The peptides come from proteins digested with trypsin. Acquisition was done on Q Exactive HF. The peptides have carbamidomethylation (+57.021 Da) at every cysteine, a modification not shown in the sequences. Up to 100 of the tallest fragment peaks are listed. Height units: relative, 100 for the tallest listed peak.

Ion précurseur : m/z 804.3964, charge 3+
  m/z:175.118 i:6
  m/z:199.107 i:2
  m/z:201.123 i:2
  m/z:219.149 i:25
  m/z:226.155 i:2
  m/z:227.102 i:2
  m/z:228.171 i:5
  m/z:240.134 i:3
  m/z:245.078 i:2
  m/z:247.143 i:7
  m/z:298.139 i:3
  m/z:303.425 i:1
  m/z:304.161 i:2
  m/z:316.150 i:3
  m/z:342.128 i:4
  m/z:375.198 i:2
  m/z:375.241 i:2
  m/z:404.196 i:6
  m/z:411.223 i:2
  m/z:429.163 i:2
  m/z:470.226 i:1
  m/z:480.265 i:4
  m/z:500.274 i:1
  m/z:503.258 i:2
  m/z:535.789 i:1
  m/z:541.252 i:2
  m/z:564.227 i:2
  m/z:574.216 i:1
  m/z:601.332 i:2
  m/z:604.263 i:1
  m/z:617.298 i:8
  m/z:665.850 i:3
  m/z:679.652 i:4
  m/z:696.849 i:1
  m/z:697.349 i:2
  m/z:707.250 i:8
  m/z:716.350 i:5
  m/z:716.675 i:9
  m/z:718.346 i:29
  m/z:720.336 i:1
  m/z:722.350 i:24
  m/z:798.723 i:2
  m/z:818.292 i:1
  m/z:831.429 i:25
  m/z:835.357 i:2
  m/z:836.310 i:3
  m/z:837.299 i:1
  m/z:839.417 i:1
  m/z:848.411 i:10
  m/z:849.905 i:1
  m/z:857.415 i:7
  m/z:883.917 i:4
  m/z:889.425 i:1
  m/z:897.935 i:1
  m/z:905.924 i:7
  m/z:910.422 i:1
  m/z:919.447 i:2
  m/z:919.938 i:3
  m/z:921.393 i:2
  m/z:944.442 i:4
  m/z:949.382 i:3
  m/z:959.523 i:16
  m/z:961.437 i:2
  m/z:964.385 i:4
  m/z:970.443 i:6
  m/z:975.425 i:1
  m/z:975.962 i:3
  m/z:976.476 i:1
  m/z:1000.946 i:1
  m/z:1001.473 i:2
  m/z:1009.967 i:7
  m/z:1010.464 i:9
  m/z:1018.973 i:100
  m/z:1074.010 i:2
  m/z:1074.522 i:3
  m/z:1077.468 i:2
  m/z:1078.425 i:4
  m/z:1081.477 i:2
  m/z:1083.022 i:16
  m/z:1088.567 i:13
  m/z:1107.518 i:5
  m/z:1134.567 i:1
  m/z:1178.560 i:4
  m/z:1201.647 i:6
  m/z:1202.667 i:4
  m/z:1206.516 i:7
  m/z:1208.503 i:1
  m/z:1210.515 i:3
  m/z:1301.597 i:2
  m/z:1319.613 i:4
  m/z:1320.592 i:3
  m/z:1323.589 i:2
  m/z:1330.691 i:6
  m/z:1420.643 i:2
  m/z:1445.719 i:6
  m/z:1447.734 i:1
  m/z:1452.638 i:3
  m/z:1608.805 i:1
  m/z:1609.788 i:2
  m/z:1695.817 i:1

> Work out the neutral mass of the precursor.
By the relation M = (m/z − 1.00728) × 3, M is 2410.167 Da.

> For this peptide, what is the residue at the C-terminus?
It is arginine (R).

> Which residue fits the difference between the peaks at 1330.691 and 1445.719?
Gap of 115.028 observed, consistent with residue mass 115.027 for aspartate (D).

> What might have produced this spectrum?
FVKPEDSYDELEKLTNQAER [very strong]

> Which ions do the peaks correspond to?
y17²⁺ at 1018.973, y6 at 718.346, y7 at 831.429, a2 at 219.149, y18³⁺ at 722.350, y8 at 959.523, y18²⁺ at 1083.022, y9 at 1088.567, y14²⁺ at 848.411, y17-H2O²⁺+i at 1010.464, internal PEDSYD at 707.250, y5 at 617.298, y15²⁺ at 905.924, b2 at 247.143, y17-H2O²⁺ at 1009.967, y10 at 1201.647, y11 at 1330.691, y1 at 175.118, y16²⁺ at 970.443, y12 at 1445.719, internal VK at 228.171, y8²⁺ at 480.265, internal PED at 342.128, y17³⁺ at 679.652, b12 at 1452.638, y11²⁺ at 665.850, b10 at 1210.515, internal PE at 227.102, b9 at 1081.477, y4 at 503.258, b5 at 601.332, y3 at 375.198, internal PEDS at 429.163, y2 at 304.161, y16-H2O²⁺ at 961.437, b3 at 375.241, y18-H2O²⁺ at 1074.010, internal KP at 226.155, internal ED at 245.078, precursor-NH3³⁺ at 798.723, internal PE-CO at 199.107, internal ELEK at 500.274, internal KPED at 470.226, y14 at 1695.817, b15²⁺ at 897.935, b15-NH3²⁺ at 889.425